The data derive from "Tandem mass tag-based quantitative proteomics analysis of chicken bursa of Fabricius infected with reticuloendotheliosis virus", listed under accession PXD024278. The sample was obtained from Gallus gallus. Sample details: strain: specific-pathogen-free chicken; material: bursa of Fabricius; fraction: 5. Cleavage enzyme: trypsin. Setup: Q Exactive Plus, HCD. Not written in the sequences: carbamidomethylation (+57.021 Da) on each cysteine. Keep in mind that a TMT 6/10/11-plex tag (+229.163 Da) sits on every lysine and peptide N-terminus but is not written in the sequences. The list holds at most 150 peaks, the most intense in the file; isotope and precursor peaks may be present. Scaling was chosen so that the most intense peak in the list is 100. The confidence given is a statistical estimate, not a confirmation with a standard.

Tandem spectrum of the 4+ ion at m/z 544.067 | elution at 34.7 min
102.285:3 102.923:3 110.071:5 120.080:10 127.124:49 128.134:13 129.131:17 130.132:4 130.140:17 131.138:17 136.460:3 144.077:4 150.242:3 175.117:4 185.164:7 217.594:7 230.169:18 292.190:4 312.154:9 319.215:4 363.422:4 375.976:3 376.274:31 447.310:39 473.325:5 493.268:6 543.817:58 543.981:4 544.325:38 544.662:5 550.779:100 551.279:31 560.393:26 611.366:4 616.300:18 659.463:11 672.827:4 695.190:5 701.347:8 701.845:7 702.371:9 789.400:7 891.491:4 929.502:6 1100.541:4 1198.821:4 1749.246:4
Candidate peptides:
- THFSSPVDMLGIVLAK 99%
Elemental formula: C94[13C]8H167N21[15N]2O26S
Residues the ladder does not order: T1-S4, P6-V7, L10-G11
Marked peaks: 110.071 Imm-H, 120.080 Imm-F, 127.124 reporter, 128.134 reporter, 129.131 reporter, 130.132 reporter, 130.140 reporter, 131.138 reporter, 230.169 intact tag, 312.154 int PVD, 376.274 y(1), 447.310 y(2), 493.268 b(7)²⁺, 550.779 b(8)²⁺, 551.279 b(8)²⁺ iso1, 560.393 y(3), 616.300 b(9)²⁺, 659.463 y(4), 701.347 b(11)²⁺, 701.845 b(11)²⁺ iso1, 702.371 b(4), 789.400 b(5), 1100.541 b(8)